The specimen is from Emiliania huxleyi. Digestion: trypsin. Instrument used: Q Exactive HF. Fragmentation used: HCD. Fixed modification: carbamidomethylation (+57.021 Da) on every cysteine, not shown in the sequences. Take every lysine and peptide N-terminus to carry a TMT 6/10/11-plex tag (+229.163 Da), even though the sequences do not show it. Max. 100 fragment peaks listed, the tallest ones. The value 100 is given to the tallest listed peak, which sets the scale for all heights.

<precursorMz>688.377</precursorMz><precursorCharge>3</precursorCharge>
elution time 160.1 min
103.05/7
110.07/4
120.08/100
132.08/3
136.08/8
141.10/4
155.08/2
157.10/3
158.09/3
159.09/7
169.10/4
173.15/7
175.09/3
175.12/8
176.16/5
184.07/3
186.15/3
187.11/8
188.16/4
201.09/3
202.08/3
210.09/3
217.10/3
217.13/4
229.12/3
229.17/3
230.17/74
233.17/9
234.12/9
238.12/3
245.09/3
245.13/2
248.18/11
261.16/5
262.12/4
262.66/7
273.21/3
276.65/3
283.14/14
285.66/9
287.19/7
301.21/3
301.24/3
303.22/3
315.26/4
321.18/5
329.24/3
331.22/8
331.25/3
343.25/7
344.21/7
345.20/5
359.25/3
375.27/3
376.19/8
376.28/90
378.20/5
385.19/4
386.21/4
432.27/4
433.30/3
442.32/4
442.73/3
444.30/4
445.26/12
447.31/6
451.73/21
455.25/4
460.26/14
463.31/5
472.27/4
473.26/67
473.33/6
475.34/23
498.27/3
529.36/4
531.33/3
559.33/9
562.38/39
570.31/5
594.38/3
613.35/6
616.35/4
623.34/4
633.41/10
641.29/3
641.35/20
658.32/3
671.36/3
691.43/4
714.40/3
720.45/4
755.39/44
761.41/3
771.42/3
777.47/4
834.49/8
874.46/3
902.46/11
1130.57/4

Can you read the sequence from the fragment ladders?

The precursor, m/z 688.377 with charge state 3+, has neutral mass 2062.109 Da.

In the y series, reading runs from the C-terminus and begins at water plus a proton (19.018):
y1 376.28: +357.26 = K(+229.16)
y2 475.34: +99.06 = V
y3 562.38: +87.04 = S
y4 633.41: +71.03 = A
y5 720.45: +87.04 = S
y6 777.47: +57.02 = G
y7 834.49: +57.02 = G
The gap from the last y ion to the whole peptide (MH+) is 1228.63, which corresponds to an open gap

Start at 1.007 (a proton) and follow the b series from the N-terminus:
b1 287.19: +286.18 = G with the terminal +229.16
b2 344.21: +57.02 = G
b3 473.26: +129.05 = E
b4 570.31: +97.05 = P
b5 641.35: +71.04 = A
b6 755.39: +114.04 = N
b7 902.46: +147.07 = F
b9 1130.57: +228.11 = a gap that may be D + L/I, or E + V, or M + P (this step gives no order)

The complement of y 834.49 lies 99.06 from b 1130.57: V

The steps fix GGEPANF{228.11}VGGSASVK, where a mass stands for residues that they leave open.

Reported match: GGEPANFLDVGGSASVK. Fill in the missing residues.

LD weighs 228.111, for the gap of 228.11.
The peptide's calculated mass is 2062.110 Da.

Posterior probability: 99%
Labelled peaks: 120.08: imm(F) | 141.10: int PA-CO | 157.10: int VG | 169.10: int PA | 184.07: int GGS-H2O | 187.11: int SV | 202.08: int GGS | 229.12: int LD | 230.17: tag ion | 233.17: int FL-CO | 234.12: int NF-CO | 261.16: int FL | 262.12: int NF | 283.14: int PAN | 287.19: b(1) | 344.21: b(2) | 359.25: y(1)-NH3 | 376.19: int FLD | 376.28: y(1) | 445.26: a(3) | 455.25: b(3)-H2O | 473.26: b(3) | 475.34: y(2) | 562.38: y(3) | 570.31: b(4) | 613.35: a(5) | 623.34: b(5)-H2O | 633.41: y(4) | 641.35: b(5) | 658.32: int PANFLD | 720.45: y(5) | 755.39: b(6) | 777.47: y(6) | 834.49: y(7) | 874.46: a(7) | 902.46: b(7) | 1130.57: b(9)